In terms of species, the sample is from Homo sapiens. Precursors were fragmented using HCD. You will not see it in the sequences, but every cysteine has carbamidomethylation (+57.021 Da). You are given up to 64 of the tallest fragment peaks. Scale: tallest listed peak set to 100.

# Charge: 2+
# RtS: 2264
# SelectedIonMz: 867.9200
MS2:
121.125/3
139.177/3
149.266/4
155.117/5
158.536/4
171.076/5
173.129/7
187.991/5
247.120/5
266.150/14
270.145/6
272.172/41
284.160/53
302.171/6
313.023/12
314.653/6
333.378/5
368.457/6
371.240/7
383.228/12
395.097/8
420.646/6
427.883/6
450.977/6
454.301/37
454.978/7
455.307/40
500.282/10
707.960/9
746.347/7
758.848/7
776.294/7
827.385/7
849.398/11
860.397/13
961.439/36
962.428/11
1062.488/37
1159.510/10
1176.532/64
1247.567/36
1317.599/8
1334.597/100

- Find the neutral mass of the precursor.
  Take the m/z, subtract 1.00728, multiply what remains by 2, and you get 1733.825 Da.

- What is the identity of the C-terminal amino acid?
  Arginine, written R.

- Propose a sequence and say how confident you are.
  LSTVSANTTNMDEVPR (0.99)

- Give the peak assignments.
  y12 = 1334.60; y10 = 1176.53; b3-H2O = 284.16; y2 = 272.17; y9 = 1062.49; y11 = 1247.57; y8 = 961.44; y7 = 860.40; b4-H2O = 383.23; y4 = 500.28; y10-NH3 = 1159.51; y3 = 371.24; a2 = 173.13; y6 = 746.35; y14-H2O++ = 758.85; b3 = 302.17